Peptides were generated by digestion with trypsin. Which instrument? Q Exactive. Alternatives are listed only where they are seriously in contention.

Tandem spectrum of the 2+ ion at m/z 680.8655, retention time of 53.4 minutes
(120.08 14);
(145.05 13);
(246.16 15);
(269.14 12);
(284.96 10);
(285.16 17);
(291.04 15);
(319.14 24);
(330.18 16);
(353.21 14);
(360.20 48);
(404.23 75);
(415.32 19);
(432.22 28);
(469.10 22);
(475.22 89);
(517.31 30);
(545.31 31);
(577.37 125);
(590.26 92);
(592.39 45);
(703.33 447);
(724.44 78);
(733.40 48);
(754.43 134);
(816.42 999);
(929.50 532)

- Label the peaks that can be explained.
  y7 = 816.42, y8 = 929.50, y6 = 703.33, y5 = 590.26, y4 = 475.22, a5 = 404.23, y3 = 360.20, b6 = 545.31, a6 = 517.31, b5 = 432.22, b4 = 285.16, y2 = 246.16, F immonium = 120.08

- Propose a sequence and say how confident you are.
  #1 GGIGFILIDDNAR: confident

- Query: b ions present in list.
  b4, b5 and b6.

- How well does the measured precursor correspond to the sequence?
  The mass error is +1.3 ppm, as the calculated m/z is 680.8646.

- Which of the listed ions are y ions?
  y2, y3, y4, y5, y6, y7 and y8.

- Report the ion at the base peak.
  m/z 816.42 is assigned as y7, that is, the last 7 residues (LIDDNAR), charge 1+.